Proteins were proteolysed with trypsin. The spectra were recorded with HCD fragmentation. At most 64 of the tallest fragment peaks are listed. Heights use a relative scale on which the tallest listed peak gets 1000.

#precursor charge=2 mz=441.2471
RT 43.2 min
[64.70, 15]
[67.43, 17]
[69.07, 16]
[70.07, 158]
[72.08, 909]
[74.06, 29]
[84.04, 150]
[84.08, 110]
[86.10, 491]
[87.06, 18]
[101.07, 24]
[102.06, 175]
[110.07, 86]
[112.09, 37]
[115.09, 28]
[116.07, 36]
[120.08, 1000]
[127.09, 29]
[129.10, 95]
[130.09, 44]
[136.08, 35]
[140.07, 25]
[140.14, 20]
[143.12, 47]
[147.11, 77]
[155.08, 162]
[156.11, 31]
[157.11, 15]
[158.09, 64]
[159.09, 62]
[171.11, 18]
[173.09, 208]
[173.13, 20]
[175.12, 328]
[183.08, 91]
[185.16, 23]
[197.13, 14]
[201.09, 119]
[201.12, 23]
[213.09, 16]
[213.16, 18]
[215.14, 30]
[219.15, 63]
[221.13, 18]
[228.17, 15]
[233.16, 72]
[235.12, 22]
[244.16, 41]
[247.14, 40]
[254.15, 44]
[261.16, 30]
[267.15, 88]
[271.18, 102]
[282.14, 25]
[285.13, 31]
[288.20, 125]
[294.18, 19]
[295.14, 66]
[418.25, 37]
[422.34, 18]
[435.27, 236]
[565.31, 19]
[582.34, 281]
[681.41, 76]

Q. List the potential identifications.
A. EAVFFLR (very high)

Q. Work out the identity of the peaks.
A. 72.08 Imm-V; 84.04 Imm-E-H2O; 86.10 Imm-L/I; 102.06 a1; 112.09 Imm-R-NH3; 120.08 Imm-F; 143.12 int(AV-CO); 157.11 y1-H2O; 158.09 y1-NH3; 171.11 int(AV); 173.09 a2; 175.12 y1; 183.08 b2-H2O; 201.09 b2; 219.15 int(VF-CO); 233.16 int(FL-CO); 247.14 int(VF); 261.16 int(FL); 267.15 int(FF-CO); 271.18 y2-NH3; 282.14 b3-H2O; 288.20 y2; 295.14 int(FF); 418.25 y3-NH3; 435.27 y3; 565.31 y4-NH3; 582.34 y4; 681.41 y5

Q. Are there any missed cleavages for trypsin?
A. No missed cleavages.

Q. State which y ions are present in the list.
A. y1, y2, y3, y4 and y5.